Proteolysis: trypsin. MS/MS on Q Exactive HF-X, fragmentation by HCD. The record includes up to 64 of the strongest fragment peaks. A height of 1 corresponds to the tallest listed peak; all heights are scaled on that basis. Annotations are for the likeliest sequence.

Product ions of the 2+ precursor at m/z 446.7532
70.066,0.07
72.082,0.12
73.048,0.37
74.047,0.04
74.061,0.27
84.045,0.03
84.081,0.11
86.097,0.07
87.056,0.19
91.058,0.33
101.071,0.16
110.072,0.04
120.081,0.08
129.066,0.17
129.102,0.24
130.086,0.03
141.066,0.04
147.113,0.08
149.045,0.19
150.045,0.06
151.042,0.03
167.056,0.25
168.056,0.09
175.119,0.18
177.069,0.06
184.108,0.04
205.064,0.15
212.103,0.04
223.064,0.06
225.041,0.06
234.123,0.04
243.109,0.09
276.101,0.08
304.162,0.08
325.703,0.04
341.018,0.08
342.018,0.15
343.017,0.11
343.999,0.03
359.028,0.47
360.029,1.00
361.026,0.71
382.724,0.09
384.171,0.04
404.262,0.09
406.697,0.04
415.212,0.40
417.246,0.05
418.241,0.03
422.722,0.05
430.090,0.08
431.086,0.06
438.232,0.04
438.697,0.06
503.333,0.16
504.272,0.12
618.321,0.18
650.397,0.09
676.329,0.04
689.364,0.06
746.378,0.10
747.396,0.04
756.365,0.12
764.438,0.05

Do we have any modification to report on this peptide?
No, none.

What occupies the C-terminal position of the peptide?
That is lysine (K).

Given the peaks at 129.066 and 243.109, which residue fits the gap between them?
The interval measures 114.043 and matches asparagine (N), residue mass 114.043.

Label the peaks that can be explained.
y1 +K: 147.113
y3 +TR: 404.262
y4 +V: 503.333
y5 +F: 650.397
y5²⁺: 325.703
y6 +N: 764.438
y6²⁺: 382.724
y7²⁺ +A: 418.241
b2 +GA: 129.066
b3 +N: 243.109
y1-H2O: 129.102
y1-NH3: 130.086
a2: 101.071
V immonium: 72.082
T immonium: 74.061
K-NH3 immonium: 84.081
N immonium: 87.056
F immonium: 120.081

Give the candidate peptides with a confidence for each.
GANFVTRK (99%)
Likely co-fragmented peptide: M[Oxidation]GANSLER/2 at m/z 447.21, with y1 175.119, b2 205.064, b3 276.101, y2 304.162, y3 417.246, y5 618.321, y7 746.378